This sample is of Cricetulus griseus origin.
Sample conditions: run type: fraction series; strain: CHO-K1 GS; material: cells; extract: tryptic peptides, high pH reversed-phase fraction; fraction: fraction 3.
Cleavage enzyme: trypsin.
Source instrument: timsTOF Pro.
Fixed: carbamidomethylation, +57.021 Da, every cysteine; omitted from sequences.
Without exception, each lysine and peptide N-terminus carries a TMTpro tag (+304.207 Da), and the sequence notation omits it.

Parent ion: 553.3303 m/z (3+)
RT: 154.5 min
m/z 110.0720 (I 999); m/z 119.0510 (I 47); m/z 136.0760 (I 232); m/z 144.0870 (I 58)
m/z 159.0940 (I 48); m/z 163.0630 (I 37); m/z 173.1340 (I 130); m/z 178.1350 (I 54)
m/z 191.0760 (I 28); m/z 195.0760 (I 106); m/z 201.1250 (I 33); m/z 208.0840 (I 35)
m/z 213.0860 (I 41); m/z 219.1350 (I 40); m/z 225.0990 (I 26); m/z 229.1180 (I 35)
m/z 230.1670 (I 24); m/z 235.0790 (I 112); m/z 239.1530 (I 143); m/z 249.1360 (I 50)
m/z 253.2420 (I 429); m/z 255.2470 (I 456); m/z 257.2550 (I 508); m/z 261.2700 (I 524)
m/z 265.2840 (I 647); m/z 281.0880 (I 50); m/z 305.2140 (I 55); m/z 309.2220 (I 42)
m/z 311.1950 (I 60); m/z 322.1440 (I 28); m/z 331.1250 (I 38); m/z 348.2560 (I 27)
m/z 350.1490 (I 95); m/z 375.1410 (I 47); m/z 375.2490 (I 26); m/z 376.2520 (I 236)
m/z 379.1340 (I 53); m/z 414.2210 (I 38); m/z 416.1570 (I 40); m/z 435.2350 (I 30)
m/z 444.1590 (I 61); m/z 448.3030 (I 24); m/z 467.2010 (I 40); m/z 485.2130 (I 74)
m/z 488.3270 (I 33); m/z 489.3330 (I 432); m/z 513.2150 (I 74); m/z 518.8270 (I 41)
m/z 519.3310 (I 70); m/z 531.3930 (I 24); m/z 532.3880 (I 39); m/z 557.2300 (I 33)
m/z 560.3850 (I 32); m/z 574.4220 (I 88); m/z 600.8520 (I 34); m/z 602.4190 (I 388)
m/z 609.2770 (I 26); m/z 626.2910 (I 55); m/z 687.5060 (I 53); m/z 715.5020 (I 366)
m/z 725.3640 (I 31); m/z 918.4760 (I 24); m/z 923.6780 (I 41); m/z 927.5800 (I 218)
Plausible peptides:
1) ALLLPDHYLVTV, 0.98
Chemical formula: C73[13C]7H129N15[15N]2O20; Mass error: -5.1 ppm; Matched intensity: 41%; Measured neutral mass: 1656.969 Da
Fragment annotation: 110.0720 -> Imm-H, 136.0760 -> Imm-Y, 201.1250 -> y2-H2O, 219.1350 -> y2, 305.2140 -> tag ion, 348.2560 -> a1, 376.2520 -> b1, 416.1570 -> internal DHY, 489.3330 -> b2, 574.4220 -> a3, 602.4190 -> b3, 626.2910 -> internal PDHYL, 687.5060 -> a4, 715.5020 -> b4, 725.3640 -> internal PDHYLV, 927.5800 -> b6